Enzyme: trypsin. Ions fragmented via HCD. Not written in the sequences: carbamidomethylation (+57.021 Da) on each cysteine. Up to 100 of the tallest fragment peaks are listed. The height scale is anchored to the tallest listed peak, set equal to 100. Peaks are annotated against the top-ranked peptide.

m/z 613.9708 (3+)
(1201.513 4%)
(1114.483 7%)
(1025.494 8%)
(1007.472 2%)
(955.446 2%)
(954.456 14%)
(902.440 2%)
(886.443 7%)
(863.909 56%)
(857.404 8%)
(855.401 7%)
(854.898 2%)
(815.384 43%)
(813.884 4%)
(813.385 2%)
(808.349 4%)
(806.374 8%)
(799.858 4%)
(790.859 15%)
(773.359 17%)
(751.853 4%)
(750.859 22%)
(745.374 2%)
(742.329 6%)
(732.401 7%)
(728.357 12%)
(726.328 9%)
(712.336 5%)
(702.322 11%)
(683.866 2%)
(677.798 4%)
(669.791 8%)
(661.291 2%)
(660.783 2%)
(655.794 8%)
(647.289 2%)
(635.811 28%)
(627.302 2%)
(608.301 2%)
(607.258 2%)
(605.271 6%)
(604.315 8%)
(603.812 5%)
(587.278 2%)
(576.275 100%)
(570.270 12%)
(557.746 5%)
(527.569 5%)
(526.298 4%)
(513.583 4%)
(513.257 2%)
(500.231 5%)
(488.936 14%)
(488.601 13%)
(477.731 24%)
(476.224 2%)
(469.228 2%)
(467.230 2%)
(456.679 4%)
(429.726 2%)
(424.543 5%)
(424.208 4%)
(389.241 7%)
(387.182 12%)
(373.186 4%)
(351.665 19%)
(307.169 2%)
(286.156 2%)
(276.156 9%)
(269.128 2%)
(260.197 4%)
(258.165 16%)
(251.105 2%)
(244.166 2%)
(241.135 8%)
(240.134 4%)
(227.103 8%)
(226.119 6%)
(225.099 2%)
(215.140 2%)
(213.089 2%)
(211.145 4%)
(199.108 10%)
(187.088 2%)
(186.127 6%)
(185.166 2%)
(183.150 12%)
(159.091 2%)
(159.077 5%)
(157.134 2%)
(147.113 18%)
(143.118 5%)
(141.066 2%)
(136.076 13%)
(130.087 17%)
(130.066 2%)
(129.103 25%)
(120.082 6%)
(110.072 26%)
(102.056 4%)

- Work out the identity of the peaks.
  147.113 → y1 +K
276.156 → y2 +E
389.241 → y3 +L
526.298 → y4 +H
307.169 → y5++ +S
728.357 → y6 +D
857.404 → y7 +E
954.456 → y8 +P
477.731 → y8++
1025.494 → y9 +A
513.257 → y9++
750.859 → y13++
815.384 → y14++ +E
863.909 → y15++ +P
576.275 → y15+++
211.145 → b2 +LP
886.443 → b8
726.328 → b13++
129.103 → y1-H2O
130.087 → y1-NH3
130.066 → y2-NH3++
1007.472 → y9-H2O
806.374 → y14-H2O++
854.898 → y15-H2O++
855.401 → y15-NH3++
183.150 → a2
608.301 → precursor-NH3+++
199.108 → PE-CO internal
225.099 → SH internal
227.103 → PE internal
476.224 → GRFD internal
702.322 → PEGRFD internal
102.056 → Imm-E
110.072 → Imm-H
120.082 → Imm-F

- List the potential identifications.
  LPEGRFDAPEDSHLEK
Estimated confidence: very high, 99%